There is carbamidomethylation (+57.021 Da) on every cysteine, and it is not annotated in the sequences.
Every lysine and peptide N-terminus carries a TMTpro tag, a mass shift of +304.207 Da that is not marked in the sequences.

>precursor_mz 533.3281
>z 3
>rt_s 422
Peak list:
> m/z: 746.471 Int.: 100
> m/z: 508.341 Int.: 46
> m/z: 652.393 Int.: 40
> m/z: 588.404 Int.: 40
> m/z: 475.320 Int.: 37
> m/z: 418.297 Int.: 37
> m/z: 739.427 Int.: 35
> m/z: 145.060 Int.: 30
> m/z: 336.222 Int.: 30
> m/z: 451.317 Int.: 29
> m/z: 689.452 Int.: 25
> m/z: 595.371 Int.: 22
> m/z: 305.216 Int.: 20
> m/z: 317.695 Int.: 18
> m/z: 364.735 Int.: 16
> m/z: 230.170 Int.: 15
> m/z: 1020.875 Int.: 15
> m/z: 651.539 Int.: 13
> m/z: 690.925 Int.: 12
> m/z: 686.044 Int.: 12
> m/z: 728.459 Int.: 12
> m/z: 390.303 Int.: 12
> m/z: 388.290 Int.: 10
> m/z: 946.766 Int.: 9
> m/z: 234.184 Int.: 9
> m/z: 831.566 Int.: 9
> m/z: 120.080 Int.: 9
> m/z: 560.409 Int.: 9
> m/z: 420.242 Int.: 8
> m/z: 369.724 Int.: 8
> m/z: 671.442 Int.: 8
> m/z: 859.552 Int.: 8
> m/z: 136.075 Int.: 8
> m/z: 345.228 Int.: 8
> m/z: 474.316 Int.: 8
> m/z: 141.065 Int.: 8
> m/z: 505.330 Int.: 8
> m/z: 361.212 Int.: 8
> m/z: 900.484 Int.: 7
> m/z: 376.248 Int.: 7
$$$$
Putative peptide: IGLTGISGSGK
Match confidence: 99%
Other candidates: none close
PTMs: only the fixed ones
Chemical formula: C58[13C]14H126N14[15N]4O21
Calculated monoisotopic mass: 1596.9696 Da
Mass error: -4.5 ppm
Matched intensity: 70%
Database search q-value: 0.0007
Order taken from the database: none
Ions assigned: y(1) at 451.317, y(2) at 508.341, y(3) at 595.371, y(4) at 652.393, y(5) at 739.427, b(1) at 418.297, b(2) at 475.320, b(3) at 588.404, b(4) at 689.452, b(5) at 746.471, b(6) at 859.552, y(4)-H2O^2 at 317.695, y(5)-H2O^2 at 361.212, b(4)-H2O at 671.442, b(5)-H2O at 728.459, a(1) at 390.303, a(3) at 560.409, internal-SG at 145.060, cleaved tag at 305.216

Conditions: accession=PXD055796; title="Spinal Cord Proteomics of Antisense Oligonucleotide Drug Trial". Biological source: Homo sapiens. Sample details: run type: fraction series; material: spinal cord tissue; extract: high-pH reversed-phase peptide fraction; fraction: 28. Proteolysis: trypsin. MS2 spectra: HCD, acquired on Orbitrap Astral.